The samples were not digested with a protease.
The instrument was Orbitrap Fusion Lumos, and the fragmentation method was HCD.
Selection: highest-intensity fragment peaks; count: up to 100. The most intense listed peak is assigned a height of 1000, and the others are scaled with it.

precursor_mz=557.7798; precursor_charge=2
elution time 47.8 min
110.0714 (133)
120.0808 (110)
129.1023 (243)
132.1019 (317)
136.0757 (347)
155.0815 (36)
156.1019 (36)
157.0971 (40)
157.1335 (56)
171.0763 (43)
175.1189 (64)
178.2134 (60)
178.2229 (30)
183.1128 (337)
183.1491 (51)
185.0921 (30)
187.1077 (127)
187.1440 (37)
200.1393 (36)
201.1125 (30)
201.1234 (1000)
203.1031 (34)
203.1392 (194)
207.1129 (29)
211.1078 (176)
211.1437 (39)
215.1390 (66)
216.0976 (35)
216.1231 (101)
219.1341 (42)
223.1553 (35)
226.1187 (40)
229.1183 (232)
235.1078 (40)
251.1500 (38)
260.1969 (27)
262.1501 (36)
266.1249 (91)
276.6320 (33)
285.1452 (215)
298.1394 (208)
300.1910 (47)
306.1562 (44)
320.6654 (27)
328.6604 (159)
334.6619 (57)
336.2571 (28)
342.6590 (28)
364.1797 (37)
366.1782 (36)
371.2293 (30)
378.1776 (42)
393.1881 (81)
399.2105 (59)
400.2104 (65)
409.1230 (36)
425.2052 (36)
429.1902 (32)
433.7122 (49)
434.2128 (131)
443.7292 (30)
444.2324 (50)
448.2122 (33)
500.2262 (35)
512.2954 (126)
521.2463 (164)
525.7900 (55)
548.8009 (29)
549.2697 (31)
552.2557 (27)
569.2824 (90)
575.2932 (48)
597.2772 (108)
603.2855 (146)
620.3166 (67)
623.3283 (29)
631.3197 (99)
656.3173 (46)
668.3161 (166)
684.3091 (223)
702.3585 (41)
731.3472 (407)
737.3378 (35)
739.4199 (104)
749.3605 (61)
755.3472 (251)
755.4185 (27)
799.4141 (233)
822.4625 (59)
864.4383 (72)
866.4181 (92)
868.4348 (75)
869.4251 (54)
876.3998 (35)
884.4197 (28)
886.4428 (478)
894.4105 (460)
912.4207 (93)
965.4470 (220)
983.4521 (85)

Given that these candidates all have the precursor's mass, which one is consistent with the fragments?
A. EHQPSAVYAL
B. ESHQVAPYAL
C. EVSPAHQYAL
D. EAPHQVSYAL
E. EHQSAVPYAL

Option C. Counting the matched b and y ions gives 6 for A, 5 for B, 12 for C, 6 for D and 5 for E.

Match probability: 0.99
Fragment annotation:
132.1019 → y1
203.1392 → y2
631.3197 → y5
702.3585 → y6
799.4141 → y7
400.2104 → y7^2
886.4428 → y8
443.7292 → y8^2
229.1183 → b2
749.3605 → b7
912.4207 → b8
983.4521 → b9
868.4348 → y8-18
211.1078 → b2-18
298.1394 → b3-18
603.2855 → b6-18
731.3472 → b7-18
366.1782 → b7-18^2
894.4105 → b8-18
965.4470 → b9-18
201.1234 → a2
549.2697 → p-17^2
157.0971 → int(SP-28)
185.0921 → int(SP)
187.1077 → int(VS)
207.1129 → int(YA-28)
235.1078 → int(YA)
266.1249 → int(HQ)
306.1562 → int(PAH)
393.1881 → int(SPAH)
429.1902 → int(HQY)
434.2128 → int(PAHQ)
500.2262 → int(AHQY)
597.2772 → int(PAHQY)
668.3161 → int(PAHQYA)
110.0714 → immonium H
136.0757 → immonium Y